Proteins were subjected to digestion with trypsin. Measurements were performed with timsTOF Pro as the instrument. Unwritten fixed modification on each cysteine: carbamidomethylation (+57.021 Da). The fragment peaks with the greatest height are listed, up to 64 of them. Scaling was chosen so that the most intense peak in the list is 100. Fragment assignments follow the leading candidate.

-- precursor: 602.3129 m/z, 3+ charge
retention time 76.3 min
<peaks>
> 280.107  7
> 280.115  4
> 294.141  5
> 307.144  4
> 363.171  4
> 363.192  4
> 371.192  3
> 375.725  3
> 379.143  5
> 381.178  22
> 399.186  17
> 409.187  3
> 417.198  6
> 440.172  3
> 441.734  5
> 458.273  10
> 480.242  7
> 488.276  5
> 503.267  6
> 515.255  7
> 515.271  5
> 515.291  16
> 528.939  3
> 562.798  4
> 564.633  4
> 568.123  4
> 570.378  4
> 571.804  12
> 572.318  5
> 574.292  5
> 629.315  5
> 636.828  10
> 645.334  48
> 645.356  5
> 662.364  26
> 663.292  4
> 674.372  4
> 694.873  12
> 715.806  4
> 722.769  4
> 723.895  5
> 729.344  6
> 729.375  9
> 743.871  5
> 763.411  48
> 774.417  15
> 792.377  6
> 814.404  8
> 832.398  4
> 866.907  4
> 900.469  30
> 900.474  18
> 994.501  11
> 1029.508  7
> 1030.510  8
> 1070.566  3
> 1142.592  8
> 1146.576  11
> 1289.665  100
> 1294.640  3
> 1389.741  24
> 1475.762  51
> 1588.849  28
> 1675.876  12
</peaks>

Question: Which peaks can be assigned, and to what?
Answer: b4-18 = 399.186 | b4 = 417.198 | y8-18(2+) = 441.734 | y4 = 458.273 | y9(2+) = 515.255 | y5 = 515.291 | y10-18(2+) = 562.798 | y10(2+) = 571.804 | y11(2+) = 645.334 | y6 = 662.364 | y12(2+) = 694.873 | y13-18(2+) = 729.375 | y7 = 763.411 | y8 = 900.469 | y9 = 1029.508 | y9 M+1 = 1030.510 | y10 = 1142.592 | y11 = 1289.665 | y13 = 1475.762 | y14 = 1588.849 | y15 = 1675.876

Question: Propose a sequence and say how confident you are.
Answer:
1. ESLSVFLEHTFGPSVR | 0.99

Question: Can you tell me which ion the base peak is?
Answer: The peak at m/z 1289.665 is assigned to y11, which represents the last 11 residues (FLEHTFGPSVR), charge 1+.